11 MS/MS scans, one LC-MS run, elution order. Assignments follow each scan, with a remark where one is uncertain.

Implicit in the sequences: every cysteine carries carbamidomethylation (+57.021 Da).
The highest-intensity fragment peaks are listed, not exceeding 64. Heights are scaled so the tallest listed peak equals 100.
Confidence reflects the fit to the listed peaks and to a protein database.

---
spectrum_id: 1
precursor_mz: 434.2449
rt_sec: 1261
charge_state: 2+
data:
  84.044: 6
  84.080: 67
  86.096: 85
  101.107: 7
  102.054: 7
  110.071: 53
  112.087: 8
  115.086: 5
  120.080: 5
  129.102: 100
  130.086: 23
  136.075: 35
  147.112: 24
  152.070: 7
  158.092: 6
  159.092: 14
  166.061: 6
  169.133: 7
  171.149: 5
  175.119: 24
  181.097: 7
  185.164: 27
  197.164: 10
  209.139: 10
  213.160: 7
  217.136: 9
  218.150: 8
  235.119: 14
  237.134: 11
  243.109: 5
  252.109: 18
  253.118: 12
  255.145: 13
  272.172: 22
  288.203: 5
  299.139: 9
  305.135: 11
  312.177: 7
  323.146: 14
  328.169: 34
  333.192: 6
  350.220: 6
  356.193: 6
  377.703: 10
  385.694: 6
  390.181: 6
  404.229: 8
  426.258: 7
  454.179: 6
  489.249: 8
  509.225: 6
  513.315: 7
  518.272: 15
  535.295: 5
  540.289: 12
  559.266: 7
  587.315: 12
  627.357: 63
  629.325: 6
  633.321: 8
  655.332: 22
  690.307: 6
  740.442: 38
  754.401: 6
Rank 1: IVHNAWK
Confidence: 99%
Competing matches: none close
Mods: none
Explained peaks:
immonium K-17	84.08
immonium L/I	86.10
immonium K	101.11
immonium H	110.07
y1-18	129.10
y1-17	130.09
y1	147.11
immonium W	159.09
a2	185.16
b2	213.16
int(HNA)	323.15
y5(2+)	328.17
y2	333.19
b3	350.22
y6(2+)	377.70
y3	404.23
int(HNAW)	509.23
y4	518.27
b5	535.30
y5	655.33
y6	754.40

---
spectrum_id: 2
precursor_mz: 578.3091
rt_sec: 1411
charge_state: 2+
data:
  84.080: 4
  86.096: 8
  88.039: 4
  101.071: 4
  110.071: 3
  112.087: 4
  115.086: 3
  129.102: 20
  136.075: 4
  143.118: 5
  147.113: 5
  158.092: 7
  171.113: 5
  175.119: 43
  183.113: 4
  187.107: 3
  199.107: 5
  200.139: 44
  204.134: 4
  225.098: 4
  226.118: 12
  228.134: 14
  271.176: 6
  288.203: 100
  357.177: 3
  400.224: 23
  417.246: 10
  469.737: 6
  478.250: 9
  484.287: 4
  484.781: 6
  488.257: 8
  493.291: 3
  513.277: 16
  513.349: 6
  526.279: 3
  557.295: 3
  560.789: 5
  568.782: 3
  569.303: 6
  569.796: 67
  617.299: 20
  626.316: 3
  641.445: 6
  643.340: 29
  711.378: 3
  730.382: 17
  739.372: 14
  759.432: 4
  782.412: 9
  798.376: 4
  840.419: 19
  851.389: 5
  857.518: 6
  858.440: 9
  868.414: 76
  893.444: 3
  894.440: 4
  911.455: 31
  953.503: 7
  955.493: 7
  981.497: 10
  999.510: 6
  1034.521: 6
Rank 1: NIERPEELR
Confidence: 99%
Competing matches: none close
Mods: none
Explained peaks:
immonium L/I	86.10
immonium R-17	112.09
y1-17	158.09
y1	175.12
a2	200.14
b2	228.13
y2-17	271.18
y2	288.20
b3	357.18
y6(2+)	400.22
y3	417.25
b4	513.28
precursor-18(2+)	569.30
precursor-17(2+)	569.80
y5-17	626.32
y5	643.34
a6	711.38
b6	739.37
y6-17	782.41
a7	840.42
b7-17	851.39
b7	868.41
y7-17	911.46
a8	953.50
b8	981.50

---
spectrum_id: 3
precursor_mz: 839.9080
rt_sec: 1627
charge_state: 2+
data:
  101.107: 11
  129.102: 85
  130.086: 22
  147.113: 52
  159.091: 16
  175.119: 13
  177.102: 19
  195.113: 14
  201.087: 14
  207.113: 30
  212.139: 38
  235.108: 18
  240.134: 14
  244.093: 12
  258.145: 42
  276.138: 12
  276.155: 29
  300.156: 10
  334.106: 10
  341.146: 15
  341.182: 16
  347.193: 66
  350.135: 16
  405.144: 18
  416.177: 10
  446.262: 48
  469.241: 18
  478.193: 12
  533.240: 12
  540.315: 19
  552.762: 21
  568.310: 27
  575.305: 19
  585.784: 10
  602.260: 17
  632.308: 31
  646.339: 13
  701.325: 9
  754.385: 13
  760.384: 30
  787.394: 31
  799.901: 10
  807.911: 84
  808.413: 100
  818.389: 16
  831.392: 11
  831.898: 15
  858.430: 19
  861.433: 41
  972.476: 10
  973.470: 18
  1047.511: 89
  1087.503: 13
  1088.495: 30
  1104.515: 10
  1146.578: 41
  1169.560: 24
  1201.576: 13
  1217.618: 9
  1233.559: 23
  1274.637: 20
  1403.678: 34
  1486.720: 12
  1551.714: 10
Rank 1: KM(ox)EGAVWTNAEVAEK
Confidence: 99%
Competing matches: none close
Mods: oxidation on M2
Explained peaks:
a1	101.11
y1-18	129.10
y1-17	130.09
y1	147.11
immonium W	159.09
int(AE)	201.09
b2-64	212.14
y2-18	258.15
b2	276.14
y2	276.16
int(AEV)	300.16
int(M(ox)EG)	334.11
b3-64	341.18
y3	347.19
int(M(ox)EGA)	405.14
int(TNAE)	416.18
y4	446.26
b5-64	469.24
b5	533.24
b10(2+)	552.76
b6-64	568.31
y5	575.31
b6	632.31
y6	646.34
b7-64	754.39
y7	760.38
precursor-64(2+)	807.91
precursor-64(2+) M+1	808.41
b7	818.39
precursor-17(2+)	831.39
precursor-17(2+) M+1	831.90
y8	861.43
y9	1047.51
b10	1104.52
y10	1146.58
b11-64	1169.56
y11	1217.62
b11	1233.56
y12	1274.64
y14-64	1486.72

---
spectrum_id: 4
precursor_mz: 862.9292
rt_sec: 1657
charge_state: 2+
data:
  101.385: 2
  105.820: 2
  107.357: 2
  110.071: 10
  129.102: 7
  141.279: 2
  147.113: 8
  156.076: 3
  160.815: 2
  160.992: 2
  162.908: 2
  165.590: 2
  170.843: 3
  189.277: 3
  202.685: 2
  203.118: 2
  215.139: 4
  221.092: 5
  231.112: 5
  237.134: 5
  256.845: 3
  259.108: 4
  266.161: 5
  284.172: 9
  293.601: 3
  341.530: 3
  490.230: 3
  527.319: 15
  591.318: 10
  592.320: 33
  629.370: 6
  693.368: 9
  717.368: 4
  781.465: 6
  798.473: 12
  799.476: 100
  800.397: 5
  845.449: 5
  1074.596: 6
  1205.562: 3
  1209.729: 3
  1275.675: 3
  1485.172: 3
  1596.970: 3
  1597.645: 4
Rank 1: YGTEEATKFSVEVHK
Confidence: 90%
Competing matches: none close
Mods: none
Explained peaks:
immonium H	110.07
y1-18	129.10
y1	147.11
b2	221.09
y2-18	266.16
y2	284.17
y7	845.45
y9	1074.60

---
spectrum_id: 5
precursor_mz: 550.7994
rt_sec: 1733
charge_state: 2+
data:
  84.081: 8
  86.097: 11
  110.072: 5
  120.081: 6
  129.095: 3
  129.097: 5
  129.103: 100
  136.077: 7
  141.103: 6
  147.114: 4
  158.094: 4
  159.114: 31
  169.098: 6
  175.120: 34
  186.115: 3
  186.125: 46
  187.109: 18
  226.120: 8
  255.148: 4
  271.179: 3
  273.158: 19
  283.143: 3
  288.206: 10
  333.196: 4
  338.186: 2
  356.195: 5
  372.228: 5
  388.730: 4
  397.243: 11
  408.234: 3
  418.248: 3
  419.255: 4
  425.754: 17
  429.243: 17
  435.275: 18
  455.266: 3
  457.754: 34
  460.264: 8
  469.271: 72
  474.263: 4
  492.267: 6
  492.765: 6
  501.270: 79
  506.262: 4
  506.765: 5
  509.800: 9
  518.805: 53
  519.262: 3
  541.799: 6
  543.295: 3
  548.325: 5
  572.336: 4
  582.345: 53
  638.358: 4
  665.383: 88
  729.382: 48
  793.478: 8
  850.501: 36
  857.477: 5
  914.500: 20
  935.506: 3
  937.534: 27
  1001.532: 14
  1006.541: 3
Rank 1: VSGKM(ox)FFLR
Confidence: 99%
Competing matches: none close
Mods: oxidation on M5
Explained peaks:
immonium K-17	84.08
immonium L/I	86.10
immonium F	120.08
y1-17	158.09
a2	159.11
b2-18	169.10
y1	175.12
int(GK)	186.13
b2	187.11
b3-18	226.12
int(SGK-18)	255.15
y2-17	271.18
int(SGK)	273.16
y2	288.21
b4	372.23
y6-64(2+)	397.24
int(FFL)	408.23
y3-17	418.25
y7-64(2+)	425.75
y6(2+)	429.24
y3	435.28
b5-64	455.27
y7(2+)	457.75
y8-64(2+)	469.27
y8-18(2+)	492.27
y8-18(2+) M+1	492.77
y8(2+)	501.27
precursor-64(2+)	518.81
b5	519.26
precursor-18(2+)	541.80
y4	582.35
y5-64	665.38
y5	729.38
y6-64	793.48
y7-64	850.50
y6	857.48
y7	914.50
y8-64	937.53
y8	1001.53

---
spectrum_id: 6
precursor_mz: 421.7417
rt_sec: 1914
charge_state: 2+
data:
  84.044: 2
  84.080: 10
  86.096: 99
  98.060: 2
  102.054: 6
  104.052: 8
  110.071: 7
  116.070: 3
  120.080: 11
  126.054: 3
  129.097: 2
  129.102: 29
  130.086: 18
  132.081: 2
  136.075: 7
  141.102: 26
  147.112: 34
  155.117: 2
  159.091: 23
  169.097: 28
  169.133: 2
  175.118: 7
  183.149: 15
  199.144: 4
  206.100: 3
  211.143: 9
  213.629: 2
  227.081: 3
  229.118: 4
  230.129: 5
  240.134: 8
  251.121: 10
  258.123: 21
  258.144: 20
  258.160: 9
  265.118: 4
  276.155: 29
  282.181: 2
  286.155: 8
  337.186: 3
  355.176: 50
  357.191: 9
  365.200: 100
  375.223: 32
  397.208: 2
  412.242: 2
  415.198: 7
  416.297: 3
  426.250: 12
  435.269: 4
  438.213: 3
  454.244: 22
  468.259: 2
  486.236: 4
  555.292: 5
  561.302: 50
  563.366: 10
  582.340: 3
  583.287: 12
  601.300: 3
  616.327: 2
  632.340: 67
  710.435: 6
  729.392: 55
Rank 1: LPAWVEK
Confidence: 99%
Competing matches: none close
Mods: none
Explained peaks:
immonium E-18	84.04
immonium K-17	84.08
immonium L/I	86.10
immonium E	102.05
y1-18	129.10
y1-17	130.09
int(PA-28)	141.10
y1	147.11
immonium W	159.09
int(PA)	169.10
a2	183.15
b2	211.14
int(VE)	229.12
int(AW-28)	230.13
int(AW)	258.12
y2-18	258.14
int(WV-28)	258.16
y2	276.16
b3	282.18
int(WV)	286.16
int(PAW)	355.18
int(AWV)	357.19
y6(2+)	365.20
y3	375.22
int(WVE)	415.20
int(PAWV)	454.24
b4	468.26
int(AWVE)	486.24
y4	561.30
int(PAWVE)	583.29
y5	632.34
y6	729.39

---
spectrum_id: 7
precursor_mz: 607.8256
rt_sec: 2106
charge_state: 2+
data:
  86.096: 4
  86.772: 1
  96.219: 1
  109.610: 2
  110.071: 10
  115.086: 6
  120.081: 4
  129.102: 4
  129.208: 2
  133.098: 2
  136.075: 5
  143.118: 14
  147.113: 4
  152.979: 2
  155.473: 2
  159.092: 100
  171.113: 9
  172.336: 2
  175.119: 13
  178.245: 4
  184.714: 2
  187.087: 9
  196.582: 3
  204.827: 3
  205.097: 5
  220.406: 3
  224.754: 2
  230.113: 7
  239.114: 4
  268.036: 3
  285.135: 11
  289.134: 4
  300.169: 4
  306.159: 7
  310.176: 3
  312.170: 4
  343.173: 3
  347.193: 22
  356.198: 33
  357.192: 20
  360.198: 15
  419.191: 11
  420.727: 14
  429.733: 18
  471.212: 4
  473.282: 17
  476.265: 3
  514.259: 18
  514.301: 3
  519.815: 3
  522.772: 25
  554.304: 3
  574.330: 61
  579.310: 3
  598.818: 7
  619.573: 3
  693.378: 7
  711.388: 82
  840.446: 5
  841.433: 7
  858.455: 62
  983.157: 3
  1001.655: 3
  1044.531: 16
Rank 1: GLWFHTIGQR
Confidence: 99%
Competing matches: none close
Mods: none
Explained peaks:
immonium L/I	86.10
immonium H	110.07
immonium F	120.08
a2	143.12
immonium W	159.09
b2	171.11
y1	175.12
int(HT)	239.11
int(FH)	285.14
int(LW)	300.17
y3-17	343.17
y6-18(2+)	347.19
y6(2+)	356.20
b3	357.19
y3	360.20
y7-18(2+)	420.73
y7(2+)	429.73
int(WFH)	471.21
y4	473.28
y8-17(2+)	514.26
y8(2+)	522.77
y5	574.33
y9(2+)	579.31
precursor-18(2+)	598.82
y6-18	693.38
y6	711.39
y7-18	840.45
y7-17	841.43
y7	858.46
y8	1044.53

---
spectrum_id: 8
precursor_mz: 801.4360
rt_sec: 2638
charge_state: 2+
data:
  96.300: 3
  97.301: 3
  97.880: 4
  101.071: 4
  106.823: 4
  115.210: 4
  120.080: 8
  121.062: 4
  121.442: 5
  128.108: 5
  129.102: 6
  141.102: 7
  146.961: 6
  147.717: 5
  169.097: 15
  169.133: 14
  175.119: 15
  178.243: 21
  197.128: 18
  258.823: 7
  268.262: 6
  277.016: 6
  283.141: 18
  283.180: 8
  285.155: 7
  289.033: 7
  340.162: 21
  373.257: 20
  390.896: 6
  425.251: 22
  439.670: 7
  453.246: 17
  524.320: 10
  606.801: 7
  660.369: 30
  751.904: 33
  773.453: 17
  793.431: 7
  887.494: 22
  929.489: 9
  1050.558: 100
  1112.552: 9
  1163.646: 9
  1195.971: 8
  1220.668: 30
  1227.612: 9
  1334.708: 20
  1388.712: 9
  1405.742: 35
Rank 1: VPANGIYNLTADVVR
Confidence: 99%
Competing matches: none close
Mods: none
Explained peaks:
int(PA-28)	141.10
int(PA)	169.10
a2	169.13
y1	175.12
b2	197.13
int(PAN)	283.14
int(NGI)	285.16
int(PANG)	340.16
y3	373.26
int(PANGI)	453.25
y6	660.37
y14(2+)	751.90
y7	773.45
y8	887.49
y9	1050.56
y10	1163.65
y11	1220.67
y12	1334.71
y13-17	1388.71
y13	1405.74

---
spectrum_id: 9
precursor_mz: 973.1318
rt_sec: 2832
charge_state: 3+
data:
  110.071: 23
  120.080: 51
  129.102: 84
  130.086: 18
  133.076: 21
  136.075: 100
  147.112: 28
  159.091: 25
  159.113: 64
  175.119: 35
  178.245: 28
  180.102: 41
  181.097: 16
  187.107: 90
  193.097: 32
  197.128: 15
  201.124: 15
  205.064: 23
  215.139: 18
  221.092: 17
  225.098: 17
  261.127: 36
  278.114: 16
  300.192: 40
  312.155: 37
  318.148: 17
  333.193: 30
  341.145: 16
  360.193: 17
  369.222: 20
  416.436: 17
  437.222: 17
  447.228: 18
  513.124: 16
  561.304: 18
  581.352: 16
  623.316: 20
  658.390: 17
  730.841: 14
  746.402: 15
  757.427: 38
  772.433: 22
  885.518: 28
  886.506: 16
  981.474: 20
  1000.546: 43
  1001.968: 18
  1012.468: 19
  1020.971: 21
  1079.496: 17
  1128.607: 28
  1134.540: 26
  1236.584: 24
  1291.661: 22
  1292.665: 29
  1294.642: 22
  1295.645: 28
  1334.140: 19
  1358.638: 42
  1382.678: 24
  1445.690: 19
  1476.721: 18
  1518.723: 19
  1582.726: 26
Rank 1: SVLM(ox)GFGLESNAIHSPNENM(ox)PVDLWK
Confidence: 90%
Competing matches: none close
Mods: oxidation on M4 and oxidation on M20
Explained peaks:
immonium H	110.07
immonium F	120.08
y1-18	129.10
y1-17	130.09
y1	147.11
immonium W	159.09
a2	159.11
b2	187.11
b3	300.19
int(PVD)	312.16
int(LM(ox)G)	318.15
y2	333.19
int(PNE)	341.15
int(VLM(ox))	360.19
b4	447.23
y4	561.30
y6	757.43
b23(2+)	1236.58
y11-64	1294.64
y11-64 M+1	1295.65
y11	1358.64
y12	1445.69
y13	1582.73

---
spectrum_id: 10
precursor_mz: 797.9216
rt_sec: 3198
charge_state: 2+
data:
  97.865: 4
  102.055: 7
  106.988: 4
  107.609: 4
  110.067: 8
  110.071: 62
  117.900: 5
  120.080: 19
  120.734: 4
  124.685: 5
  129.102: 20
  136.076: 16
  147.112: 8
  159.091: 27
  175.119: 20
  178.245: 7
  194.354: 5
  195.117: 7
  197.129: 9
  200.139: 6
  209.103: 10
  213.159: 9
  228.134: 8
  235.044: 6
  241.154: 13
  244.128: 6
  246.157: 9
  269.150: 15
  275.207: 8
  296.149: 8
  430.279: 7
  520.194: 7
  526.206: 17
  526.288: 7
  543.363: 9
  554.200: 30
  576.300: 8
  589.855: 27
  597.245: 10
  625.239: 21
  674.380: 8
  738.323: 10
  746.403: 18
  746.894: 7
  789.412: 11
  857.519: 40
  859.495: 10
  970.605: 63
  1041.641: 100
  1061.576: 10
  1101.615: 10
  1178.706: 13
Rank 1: DDWHALNSLIALAR
Confidence: 99%
Competing matches: none close
Mods: none
Explained peaks:
immonium H	110.07
immonium W	159.09
y1	175.12
int(LN-28)	200.14
int(HA)	209.10
int(LN)	228.13
y2	246.16
y4	430.28
a4	526.21
y5	543.36
b4	554.20
y11(2+)	589.86
a5	597.25
b5	625.24
y12-17(2+)	674.38
b6	738.32
precursor-17(2+)	789.41
y8	857.52
y9	970.61
y10	1041.64
y11	1178.71

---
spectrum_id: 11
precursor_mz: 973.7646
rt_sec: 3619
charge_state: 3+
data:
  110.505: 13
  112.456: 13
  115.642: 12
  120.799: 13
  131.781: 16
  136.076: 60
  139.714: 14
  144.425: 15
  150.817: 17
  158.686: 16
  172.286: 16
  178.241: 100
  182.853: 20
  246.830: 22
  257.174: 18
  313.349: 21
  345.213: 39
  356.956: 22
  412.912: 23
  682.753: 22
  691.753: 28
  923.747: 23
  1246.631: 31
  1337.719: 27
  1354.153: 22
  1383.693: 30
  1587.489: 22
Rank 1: GTYM(ox)DMMYMPDALHAAISLMEADPTK
Confidence: 15%
Competing matches: GTYMDMMYM(ox)PDALHAAISLMEADPTK - 15%; GTYMDM(ox)MYMPDALHAAISLMEADPTK - 15%; GTYMDMM(ox)YMPDALHAAISLMEADPTK - 10%; another sequence or form - 45%
Too few site-determining ions to place the modification firmly.
Explained peaks, taking the likeliest candidate:
immonium Y	136.08
y3	345.21
y12	1246.63
y13	1383.69

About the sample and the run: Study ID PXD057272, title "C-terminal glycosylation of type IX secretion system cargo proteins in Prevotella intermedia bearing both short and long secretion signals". Sample: Prevotella intermedia ATCC 25611 = DSM 20706. Proteins were proteolysed with trypsin. Spectra from Orbitrap Fusion Lumos.